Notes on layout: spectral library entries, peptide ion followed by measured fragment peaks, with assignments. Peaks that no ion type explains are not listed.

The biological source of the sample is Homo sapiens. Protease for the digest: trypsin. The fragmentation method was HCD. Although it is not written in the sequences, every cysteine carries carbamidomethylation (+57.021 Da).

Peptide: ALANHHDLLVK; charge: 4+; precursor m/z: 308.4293
110.0713 42 H immonium
129.1020 76 y1-H2O
130.0861 68 y1-NH3
147.1125 100 y1
157.1332 96 a2
185.1284 31 b2
199.1803 25 internal LL-CO
227.1754 8 internal LL
242.1496 33 y6+++
246.1804 34 y2
252.1075 13 internal NH
349.5273 11 y9+++
349.8643 13 y9+++ iso1
359.2634 12 y3
370.2074 11 b4
380.1783 14 b7++
431.2495 14 y7++
472.3478 8 y4
479.2592 10 y8-H2O++
488.2732 13 y8++
515.2778 13 y9-NH3++
523.7905 23 y9++
724.4305 15 y6
Estimated confidence: 0.99

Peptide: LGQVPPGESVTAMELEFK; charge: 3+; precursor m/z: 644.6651
101.0712 42 Q immonium
102.0552 23 E immonium
104.0531 7 M immonium
120.0809 49 F immonium
129.1025 36 y1-H2O
130.0863 23 y1-NH3
145.0969 7 internal TA-CO
147.1130 31 y1
171.1130 15 b2
173.0923 6 internal TA
183.1124 15 internal VT-H2O
186.0874 15 internal GQ
201.1232 100 internal VT
217.0824 13 internal ES
294.1816 32 y2
299.1711 90 b3
370.2460 20 a4
398.2390 31 b4
405.2137 7 y3-H2O
423.2242 6 y3
433.1745 6 internal TAME
468.2081 15 internal PPGES
536.3057 19 y4
567.2755 15 internal PPGESV
665.3466 20 y5
719.3453 7 y13++
759.3681 7 y14-NH3++
767.8741 44 y14++
778.4036 7 b8
796.3904 37 y6
865.4394 16 b9
867.4315 26 y7
968.4755 53 y8
1118.5840 7 b12-H2O
Estimated confidence: 0.99

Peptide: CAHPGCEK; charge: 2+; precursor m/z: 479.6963
102.0548 3 E immonium
110.0713 76 H immonium
129.1019 27 y1-H2O
130.0859 10 y1-NH3
133.0424 5 a1
147.1123 19 y1
204.0795 22 a2
209.1028 4 internal AH
232.0741 11 b2
235.1187 4 internal HP
258.1436 4 y2-H2O
276.1534 4 y2
315.1121 5 internal PGC
351.1217 11 b3-H2O
355.1566 6 y6-H2O++
363.1763 8 internal AHPG
364.1620 32 y6++
369.1327 40 b3
399.6802 3 y7++
436.1842 4 y3
444.1535 8 internal PGCE
471.1828 16 p-NH3++
493.2057 12 y4
572.2472 5 y5-H2O
590.2580 100 y5
683.2315 3 b6
709.3069 8 y6-H2O
727.3165 17 y6
812.2722 6 b7
Estimated confidence: 0.99